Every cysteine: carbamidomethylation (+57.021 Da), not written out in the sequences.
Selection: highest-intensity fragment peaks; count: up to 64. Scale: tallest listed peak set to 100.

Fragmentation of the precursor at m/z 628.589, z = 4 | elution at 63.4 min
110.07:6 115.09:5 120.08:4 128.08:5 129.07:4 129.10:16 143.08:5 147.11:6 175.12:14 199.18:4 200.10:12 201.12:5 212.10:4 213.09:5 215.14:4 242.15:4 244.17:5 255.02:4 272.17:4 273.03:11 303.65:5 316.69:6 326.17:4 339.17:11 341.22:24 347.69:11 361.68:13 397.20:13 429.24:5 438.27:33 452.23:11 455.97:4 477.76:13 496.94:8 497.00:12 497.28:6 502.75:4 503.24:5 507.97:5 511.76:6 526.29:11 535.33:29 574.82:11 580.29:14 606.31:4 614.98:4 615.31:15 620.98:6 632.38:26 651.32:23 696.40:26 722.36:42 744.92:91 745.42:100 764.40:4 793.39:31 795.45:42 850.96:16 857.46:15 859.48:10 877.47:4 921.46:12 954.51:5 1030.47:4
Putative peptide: GGSHLQAAAQTPPRPGPPSAPPPPPK at M+1 0.90
Calculated mass: 2509.3190 Da
Matched intensity: 73%
Order taken from the database: G1-L5, P13-A20
Labelled peaks:
110.07 6 H immonium
115.09 5 internal-AA-CO
120.08 4 ?
128.08 5 ?
129.07 4 ?
129.10 16 y1-H2O
143.08 5 internal-AA
147.11 6 y1
175.12 14 ?
199.18 4 ?
200.10 12 internal-QA
201.12 5 ?
212.10 4 ?
213.09 5 ?
215.14 4 ?
242.15 4 internal-LQ
244.17 5 y2
255.02 4 ?
272.17 4 ?
273.03 11 ?
303.65 5 ?
316.69 6 y6^2+
326.17 4 b7^2+
339.17 11 ?
341.22 24 y3
347.69 11 ?
361.68 13 b8^2+
397.20 13 b9^2+
429.24 5 ?
438.27 33 y4
452.23 11 b5
455.97 4 ?
477.76 13 ?
496.94 8 ?
497.00 12 ?
497.28 6 ?
502.75 4 b11-H2O^2+
503.24 5 b11-NH3^2+
507.97 5 ?
511.76 6 b11^2+
526.29 11 ?
535.33 29 y5
574.82 11 ?
580.29 14 b6
606.31 4 ?
614.98 4 ?
615.31 15 ?
620.98 6 ?
632.38 26 y6
651.32 23 b7
696.40 26 y14^2+
722.36 42 b8
744.92 91 y15^2+
745.42 100 y15^2+ iso1
764.40 4 ?
793.39 31 b9
795.45 42 y16^2+
850.96 16 y17-NH3^2+
857.46 15 ?
859.48 10 y17^2+
877.47 4 ?
921.46 12 b10
954.51 5 ?
1030.47 4 ?

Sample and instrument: Sampled organism(s): Homo sapiens. Spectra were acquired by HCD fragmentation.